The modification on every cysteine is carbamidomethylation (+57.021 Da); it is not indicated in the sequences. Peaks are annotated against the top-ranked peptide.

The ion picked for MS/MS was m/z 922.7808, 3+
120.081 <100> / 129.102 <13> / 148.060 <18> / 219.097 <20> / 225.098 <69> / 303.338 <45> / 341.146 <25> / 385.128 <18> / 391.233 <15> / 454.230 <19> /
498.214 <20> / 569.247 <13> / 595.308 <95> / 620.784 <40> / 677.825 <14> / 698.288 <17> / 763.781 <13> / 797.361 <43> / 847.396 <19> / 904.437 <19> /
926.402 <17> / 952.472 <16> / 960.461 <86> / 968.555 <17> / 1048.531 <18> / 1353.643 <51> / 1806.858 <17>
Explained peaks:
120.081,imm F
148.060,y1
219.097,y2
225.098,b2
341.146,PEN internal
385.128,b3
454.230,IPEN internal
498.214,b4
569.247,b5
595.308,PPLTAD internal
620.784,b11^2+
698.288,b6
797.361,b7
847.396,b15^2+
926.402,b8
952.472,b17^2+
960.461,y9
1048.531,b19-H2O^2+
1353.643,b12
1806.858,b16
Rank 1: SHCIAEVEKDAIPENLPPLTADFAE [0.99]
Modifications: only the fixed ones
Theoretical neutral mass: 2765.3218 Da
Error: -0.4 ppm
Share of listed intensity explained: 84%
Cleavages seen: 14 of 24
From protein: Albumin (ALB, P02769)
Order not shown by the fragments: S1-H2, K9-A11, P13-N15, P18-F23

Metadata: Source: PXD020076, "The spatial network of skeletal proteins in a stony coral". The material is from Stylophora pistillata. Bleached skeletal powder cross-linked with BS3 (5 or 10 mM), decalcified in 0.5 M EDTA into soluble and insoluble fractions, SDS-PAGE stacked, in-gel trypsin digestion; C18 reversed-phase LC-MS/MS on Q Exactive HF, cross-link search. The sample: material: skeleton (cleaned skeletal powder); treatment: BS3 cross-linking; extract: EDTA-soluble skeletal organic matrix. The digestion used trypsin. Mass spectrometer used: Q Exactive HF.